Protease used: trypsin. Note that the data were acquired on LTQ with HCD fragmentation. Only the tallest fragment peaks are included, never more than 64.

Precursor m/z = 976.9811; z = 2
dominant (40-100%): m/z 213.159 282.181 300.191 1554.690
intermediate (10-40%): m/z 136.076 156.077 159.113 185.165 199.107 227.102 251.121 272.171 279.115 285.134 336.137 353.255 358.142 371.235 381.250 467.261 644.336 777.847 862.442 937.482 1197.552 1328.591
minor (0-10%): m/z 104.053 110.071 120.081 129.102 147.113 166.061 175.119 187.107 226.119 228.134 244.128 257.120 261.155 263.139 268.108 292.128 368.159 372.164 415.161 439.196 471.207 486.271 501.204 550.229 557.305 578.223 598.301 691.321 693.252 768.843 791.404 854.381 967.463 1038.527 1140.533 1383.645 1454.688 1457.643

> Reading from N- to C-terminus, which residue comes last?
R, arginine.

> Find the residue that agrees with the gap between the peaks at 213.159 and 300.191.
Delta = 87.032; match: serine (S) (residue mass 87.032).

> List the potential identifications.
1. LVSVPEMGYDAFSADVPR - strong

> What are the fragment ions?
104.053: M immonium
120.081: F immonium
136.076: Y immonium
159.113: VS-CO internal
175.119: y1
185.165: a2
187.107: VS internal
199.107: PE-CO internal
213.159: b2
227.102: PE internal
272.171: y2
282.181: b3-H2O
300.191: b3
358.142: PEM internal
381.250: b4-H2O
415.161: PEMG internal
486.271: y4
557.305: y5
644.336: y6
693.252: PEMGYD internal
768.843: y14-H2O²⁺
777.847: y14²⁺
791.404: y7
862.442: y8
1140.533: y10
1197.552: y11
1328.591: y12
1457.643: y13
1554.690: y14